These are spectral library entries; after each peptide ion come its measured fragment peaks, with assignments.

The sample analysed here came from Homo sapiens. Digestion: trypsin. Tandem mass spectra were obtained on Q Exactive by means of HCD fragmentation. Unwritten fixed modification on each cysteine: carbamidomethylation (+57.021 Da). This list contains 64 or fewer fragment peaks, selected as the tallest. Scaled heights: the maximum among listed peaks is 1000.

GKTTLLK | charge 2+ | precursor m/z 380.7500
101.108=10 <imm. K>
102.055=33
110.071=46
112.087=14
116.071=30
129.102=1000 <y1-H2O>
130.086=195 <y1-NH3>
139.086=24
141.102=47
147.113=261 <y1>
157.097=17
158.092=18
159.112=21
169.097=53 <b2-NH3>
175.119=106
183.055=25
185.056=44
185.092=40
186.124=153 <b2>
203.066=25
203.102=31
215.139=22
221.626=21
225.135=31
231.061=30
239.150=18
240.134=10
242.186=18 <y2-H2O>
257.160=41
258.145=38
260.197=151 <y2>
266.123=15
274.187=15
286.674=17
287.172=25 <b3>
298.176=172 <int(TTL-H2O)>
303.214=37
316.186=80 <int(TTL)>
323.679=49
331.198=34 <int(KTT)>
349.227=20
363.212=18
366.186=26
371.178=16
371.745=54 <prec-H2O^2>
372.219=31
373.281=51 <y3>
389.239=17
402.282=65
429.270=24 <int(TTLL)>
444.171=15
474.328=65 <y4>
483.292=40 <b5-H2O>
501.302=34 <b5>
516.333=22
531.321=67
557.366=28 <y5-H2O>
575.375=361 <y5>
596.381=15 <b6-H2O>
631.358=47
632.360=67
661.352=20
Estimated confidence: 90%

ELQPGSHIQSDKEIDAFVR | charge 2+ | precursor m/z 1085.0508
100.048=30
101.071=93 <imm. Q>
119.557=19
119.613=18
120.558=41
120.614=53
120.669=18
175.119=75 <y1>
197.128=25
215.139=35 <a2>
225.122=35 <b2-H2O>
242.149=25 <int(LQ)>
274.186=19 <y2>
303.884=26
351.176=19
353.181=44 <b3-H2O>
371.192=45 <b3>
379.172=38 <int(PGSH)>
421.254=20 <y3>
492.255=46 <int(PGSHI)>
492.292=310 <y4>
607.319=57 <y5>
620.315=31 <int(PGSHIQ)>
713.333=23
720.403=57 <y6>
731.346=58 <b7-H2O>
749.356=81 <b7>
779.402=92 <y13^2>
822.371=36
822.918=37 <y14^2>
834.449=29 <a8>
844.431=25 <b8-H2O>
849.444=47 <y7>
851.432=25 <y15^2>
862.439=75 <b8>
890.951=73 <y16-H2O^2>
899.955=1000 <y16^2>
924.502=47
946.473=17
946.962=24
954.980=88 <y17-H2O^2>
955.474=201 <y17-NH3^2>
963.983=24 <y17^2>
977.539=172 <y8>
990.497=39 <b9>
1020.522=39 <y18^2>
1067.041=47
1067.534=80
1076.043=450 <prec-H2O^2>
1092.564=52 <y9>
1174.544=18 <b11-H2O>
1179.598=136 <y10>
1192.561=47 <b11>
1289.639=28 <y11-H2O>
1290.637=59 <y11-NH3>
1307.654=232 <y11>
1420.739=146 <y12>
1557.799=65 <y13>
1562.780=17 <b14>
1644.828=18 <y14>
1659.791=29 <b15-H2O>
1677.807=64 <b15>
1701.850=27 <y15>
1798.907=142 <y16>
Estimated confidence: 99%

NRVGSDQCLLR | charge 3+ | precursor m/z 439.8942
101.071=149 <imm. Q>
110.071=242
115.087=59
116.016=73
116.070=53
120.081=60
127.086=53
129.066=88
129.102=303
130.086=70
133.043=213 <imm. C(cam)>
133.061=60
136.075=86
147.113=96
158.092=96 <y1-NH3>
174.066=61
175.119=704 <y1>
197.128=56
199.180=72
203.066=58 <int(SD)>
215.085=92
215.139=150
232.111=236
242.077=59
243.133=64
244.092=57 <int(DQ)>
246.126=77 <int(CL-CO)>
254.124=262 <b2-NH3>
271.151=323 <b2>
271.176=132 <y2-NH3>
272.069=54
274.121=62 <int(CL)>
274.187=61
288.202=794 <y2>
306.148=51 <b6-H2O^2>
315.151=62 <b6^2>
336.185=105
359.156=64 <int(VGSD)>
370.219=153 <b3>
401.286=778 <y3>
427.240=260 <b4>
431.188=61
486.276=82 <a5>
496.261=84 <b5-H2O>
507.277=57
514.272=227 <b5>
544.290=63 <y4-NH3>
557.315=78
561.317=1000 <y4>
574.332=60
611.287=53 <b6-H2O>
612.269=67 <b6-NH3>
620.284=436
629.298=775 <b6>
635.318=115
636.319=212
646.323=241
672.347=322 <y5-NH3>
689.374=126 <y5>
719.351=128
757.355=220 <b7>
765.359=135
826.375=54
917.389=58 <b8>
Estimated confidence: 99%